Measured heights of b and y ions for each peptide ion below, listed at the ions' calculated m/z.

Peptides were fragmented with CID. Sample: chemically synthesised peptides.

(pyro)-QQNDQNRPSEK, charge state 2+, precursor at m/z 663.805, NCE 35
429.725 [100] [y7++]
616.341 [57] [y5]
1180.498 [56] [b10]
867.370 [43] [b7]
460.240 [36] [y4]
730.384 [34] [y6]
858.443 [29] [y7]
469.168 [21] [b4]
434.189 [16] [b7++]
1051.455 [15] [b9]
608.289 [14] [y10++]
240.098 [8] [b2]
711.269 [7] [b6]
1087.513 [6] [y9]
964.423 [4] [b8]
973.470 [4] [y8]

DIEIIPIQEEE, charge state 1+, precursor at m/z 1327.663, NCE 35
744.341 [100] [y6]
1180.610 [14] [b10]
1051.567 [13] [b9]
857.425 [12] [y7]
584.329 [4] [b5]
794.466 [4] [b7]
1099.552 [4] [y9]
922.524 [3] [b8]
970.509 [3] [y8]
471.245 [2] [b4]
534.204 [2] [y4]
681.382 [2] [b6]

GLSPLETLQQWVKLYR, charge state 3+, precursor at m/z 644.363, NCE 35
837.472 [100] [y13++]
880.988 [90] [y14++]
732.404 [18] [y11++]
788.946 [11] [y12++]
667.883 [10] [y10++]
258.145 [8] [b3]
560.817 [5] [y8++]
617.359 [3] [y9++]
432.758 [2] [y6++]
597.324 [2] [b6]

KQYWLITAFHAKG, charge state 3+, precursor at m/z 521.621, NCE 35
731.383 [100] [y7]
719.388 [87] [b5]
559.299 [52] [y5]
717.880 [47] [y12++]
366.195 [44] [y7++]
630.336 [40] [y6]
832.472 [28] [b6]
422.737 [21] [y8++]
412.230 [19] [y4]
467.263 [18] [b7++]
416.739 [16] [b6++]
606.303 [16] [b4]
644.846 [16] [b10++]
653.851 [16] [y11++]
844.468 [16] [y8]
502.782 [12] [b8++]
315.672 [8] [y6++]
680.364 [8] [b11++]
275.171 [7] [y3]
479.279 [7] [y9++]
280.153 [6] [y5++]
360.197 [6] [b5++]
420.224 [5] [b3]
204.134 [4] [y2]
572.319 [4] [y10++]
957.552 [4] [y9]
1004.556 [4] [b8]
303.655 [2] [b4++]
576.316 [2] [b9++]
744.411 [2] [b12++]
933.519 [2] [b7]
1151.625 [2] [b9]
206.619 [1] [y4++]
257.161 [1] [b2]
1143.631 [1] [y10]

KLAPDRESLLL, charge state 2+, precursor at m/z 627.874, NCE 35
562.327 [100] [b10++]
942.525 [55] [y8]
1013.563 [48] [y9]
1126.647 [29] [y10]
505.785 [27] [b9++]
1010.563 [15] [b9]
730.446 [12] [y6]
313.223 [8] [b3]
525.303 [8] [b5]
242.186 [4] [b2]
245.186 [4] [y2]
471.766 [4] [y8++]
810.447 [4] [b7]
507.285 [3] [y9++]
1123.647 [3] [b10]
449.243 [2] [b8++]
681.404 [2] [b6]
897.479 [2] [b8]
845.473 [1] [y7]

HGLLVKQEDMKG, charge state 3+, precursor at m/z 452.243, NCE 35
510.777 [100] [b9++]
335.175 [63] [y3]
520.324 [60] [b5]
609.332 [25] [y11++]
421.256 [21] [b4]
576.298 [20] [b10++]
648.419 [17] [b6]
579.244 [14] [y5]
707.303 [14] [y6]
260.666 [12] [b5++]
418.203 [10] [y7++]
308.172 [8] [b3]
388.742 [8] [b7++]
580.821 [8] [y10++]
195.088 [7] [b2]
204.134 [7] [y2]
354.155 [6] [y6++]
524.279 [5] [y9++]
290.126 [3] [y5++]
640.345 [3] [b11++]
835.398 [3] [y7]
467.737 [2] [y8++]

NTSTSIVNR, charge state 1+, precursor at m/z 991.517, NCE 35
776.426 [100] [y7]
588.346 [87] [y5]
877.474 [87] [y8]
689.394 [68] [y6]
501.314 [59] [y4]
388.230 [43] [y3]
604.294 [39] [b6]
703.362 [35] [b7]
491.210 [17] [b5]
289.162 [10] [y2]
404.178 [10] [b4]
817.405 [9] [b8]
303.130 [6] [b3]